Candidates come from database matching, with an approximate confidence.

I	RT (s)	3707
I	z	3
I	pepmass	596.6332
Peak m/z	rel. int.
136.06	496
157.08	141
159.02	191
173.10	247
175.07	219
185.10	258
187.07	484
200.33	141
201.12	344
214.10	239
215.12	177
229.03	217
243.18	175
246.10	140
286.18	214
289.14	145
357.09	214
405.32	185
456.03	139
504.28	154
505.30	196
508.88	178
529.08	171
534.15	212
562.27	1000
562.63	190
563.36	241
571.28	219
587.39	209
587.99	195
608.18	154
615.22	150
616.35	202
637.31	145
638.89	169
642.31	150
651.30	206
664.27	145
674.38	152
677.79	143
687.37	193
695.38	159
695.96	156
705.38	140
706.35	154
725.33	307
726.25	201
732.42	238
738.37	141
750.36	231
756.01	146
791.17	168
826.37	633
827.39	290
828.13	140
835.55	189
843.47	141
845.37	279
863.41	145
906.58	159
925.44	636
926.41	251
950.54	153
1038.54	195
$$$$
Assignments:
- y1 +R, 175.07
- y2 +N, 289.14
- y4 +SE, 505.30
- y5 +G, 562.27
- y6 +Y, 725.33
- y7 +T, 826.37
- y8 +V, 925.44
- y9 +I, 1038.54
- b2 +VE, 229.03
- b3 +G, 286.18
- b6 +TYT, 651.30
- b8 +VI, 863.41
- b12^2, 642.31
- y1-H2O, 157.08
- a2, 201.12
- b7 or b14^2, 750.36
- y15^2 or b8-H2O, 845.37
- imm. Y, 136.06
- y7 iso1, 827.39
- y8 iso1, 926.41
Best candidate: VEGTYTVIVTYGSENR
Probability: 0.99
Calculated monoisotopic mass: 1786.8737 Da
Explained intensity: 44%
Cleavages seen: 11 of 15
Species: Nitrosopumilus maritimus
Order not fixed by the main ion series: V1-E2, T4-T6, S13-E14

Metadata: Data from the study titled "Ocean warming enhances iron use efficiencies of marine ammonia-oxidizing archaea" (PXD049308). Organism(s): Nitrosopumilus maritimus SCM1. The sample: strain: SCM1; material: whole cells; medium: trace metal clean medium with 1 mM ammonia. The protease here was trypsin. The instrument in this experiment was Orbitrap Fusion. Low-resolution MS/MS; allow 0.5 m/z on fragment masses.